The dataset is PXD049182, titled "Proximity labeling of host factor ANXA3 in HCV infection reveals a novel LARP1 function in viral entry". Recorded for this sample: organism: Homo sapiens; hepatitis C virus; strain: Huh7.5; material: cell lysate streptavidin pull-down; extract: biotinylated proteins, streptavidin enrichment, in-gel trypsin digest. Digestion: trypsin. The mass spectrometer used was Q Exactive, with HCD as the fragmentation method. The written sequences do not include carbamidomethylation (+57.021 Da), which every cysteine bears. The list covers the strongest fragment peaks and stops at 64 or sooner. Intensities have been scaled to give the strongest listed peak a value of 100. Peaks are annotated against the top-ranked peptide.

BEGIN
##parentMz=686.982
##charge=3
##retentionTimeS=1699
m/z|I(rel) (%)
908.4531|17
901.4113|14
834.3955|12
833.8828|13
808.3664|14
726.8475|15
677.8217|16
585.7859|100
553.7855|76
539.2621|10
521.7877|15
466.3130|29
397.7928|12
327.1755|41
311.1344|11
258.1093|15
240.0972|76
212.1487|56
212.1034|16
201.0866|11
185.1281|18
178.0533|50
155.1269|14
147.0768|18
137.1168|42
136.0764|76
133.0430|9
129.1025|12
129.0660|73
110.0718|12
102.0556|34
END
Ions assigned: 155.13 y1+ +K(+8), 212.15 y2+ +G, 327.18 y3+ +D, 553.79 y9++, 726.85 y12++ +CVS, 901.41 y15++ +ADY, 258.11 b2+ +EQ, 137.12 y1-H2O+, 521.79 y9-CH4SO++, 240.10 b2-H2O+, 311.13 b3-H2O+, 102.06 a1+, 110.07 Imm-H, 133.04 Imm-C(cam), 136.08 Imm-Y
Putative peptide: EQADYCVSHM(ox)K(+8)PYVDGK(+8) - 90%
Modifications: oxidation on M10, a heavy SILAC label on K11 and a heavy SILAC label on K17 | Calculated monoisotopic mass: 2057.9158 Da | Cleavages seen: 6 of 16 | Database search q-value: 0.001 | Protein: Spectrin alpha chain, non-erythrocytic 1 (SPTAN1, Q13813) | Measured neutral mass: 2057.924 Da